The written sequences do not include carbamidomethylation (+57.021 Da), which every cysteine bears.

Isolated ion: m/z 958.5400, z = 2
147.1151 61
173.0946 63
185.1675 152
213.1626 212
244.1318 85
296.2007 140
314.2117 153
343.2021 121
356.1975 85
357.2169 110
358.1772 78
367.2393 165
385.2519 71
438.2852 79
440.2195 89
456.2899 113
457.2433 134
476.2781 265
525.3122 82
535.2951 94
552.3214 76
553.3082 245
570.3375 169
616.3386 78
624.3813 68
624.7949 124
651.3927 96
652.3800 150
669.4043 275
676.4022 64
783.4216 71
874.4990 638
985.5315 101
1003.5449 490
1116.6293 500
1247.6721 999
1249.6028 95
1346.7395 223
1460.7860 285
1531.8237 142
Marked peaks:
147.1151  y1+
476.2781  y4+
676.4022  y6+
874.4990  y8+
1003.5449  y9+
1116.6293  y10+
1247.6721  y11+
1346.7395  y12+
1460.7860  y13+
1531.8237  y14+
213.1626  b2+
314.2117  b3+
385.2519  b4+
456.2899  b5+
570.3375  b6+
669.4043  b7+
985.5315  y9-H2O+
296.2007  b3-H2O+
367.2393  b4-H2O+
552.3214  b6-H2O+
553.3082  b6-NH3+
651.3927  b7-H2O+
652.3800  b7-NH3+
783.4216  b8-NH3+
185.1675  a2+
173.0946  int TA
244.1318  int TAA
356.1975  int AANV
357.2169  int LTAA
358.1772  int TAAN
Best hit: VLTAANVMIEPTTVSLEK (firm)
Mods: none
Molecular formula: C84H146N20O28S
Precursor mass error: +16.6 ppm
Intensity explained: 87%
Bond coverage: 12 of 17
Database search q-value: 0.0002

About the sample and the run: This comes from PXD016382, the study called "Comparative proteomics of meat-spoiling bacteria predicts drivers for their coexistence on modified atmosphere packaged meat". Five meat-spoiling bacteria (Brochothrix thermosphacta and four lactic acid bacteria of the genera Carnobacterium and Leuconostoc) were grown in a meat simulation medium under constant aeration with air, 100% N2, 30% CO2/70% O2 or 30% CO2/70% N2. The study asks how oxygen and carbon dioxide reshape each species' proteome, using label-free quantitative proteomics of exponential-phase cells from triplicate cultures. Recorded for this sample: material: bacterial cells; medium: meat simulation medium; time: exponential growth phase. Digested with trypsin. The spectra come from Q Exactive HF-X, and fragmentation was by HCD.